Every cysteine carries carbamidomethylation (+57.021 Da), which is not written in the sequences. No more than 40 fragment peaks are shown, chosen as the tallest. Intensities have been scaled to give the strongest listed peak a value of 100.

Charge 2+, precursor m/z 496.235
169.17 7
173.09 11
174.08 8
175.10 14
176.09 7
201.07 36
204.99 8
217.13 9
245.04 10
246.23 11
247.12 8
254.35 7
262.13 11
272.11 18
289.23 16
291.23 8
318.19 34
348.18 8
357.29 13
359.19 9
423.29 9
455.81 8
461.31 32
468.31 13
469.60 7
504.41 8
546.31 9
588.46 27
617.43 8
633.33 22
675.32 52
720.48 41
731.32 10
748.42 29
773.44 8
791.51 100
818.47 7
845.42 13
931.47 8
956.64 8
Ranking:
* GE(me)ASEEEVK	fairly confident, 90%
PTMs: methylation on E2 | Chemical formula: C40H66N10O19 | Monoisotopic mass: 990.4506 Da | Explained intensity: 44% | Bond coverage: 7 of 8
Peak labels:
* 246.23 = y2
* 504.41 = y4
* 633.33 = y5
* 720.48 = y6
* 791.51 = y7
* 201.07 = b2
* 272.11 = b3
* 359.19 = b4
* 617.43 = b6
* 845.42 = b8
* 357.29 = y3-18
* 773.44 = y7-18
* 173.09 = a2

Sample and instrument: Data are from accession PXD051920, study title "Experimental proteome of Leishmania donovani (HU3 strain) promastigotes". The material is from Leishmania donovani. Experimental condition: strain: HU3; material: promastigote cells; time: mid-logarithmic growth phase; medium: RPMI with 10% fetal bovine serum and hemin. Digestion protease: trypsin. Mass spectrometer used: LTQ Orbitrap Velos. The fragment scans are low resolution (about ±0.5 m/z).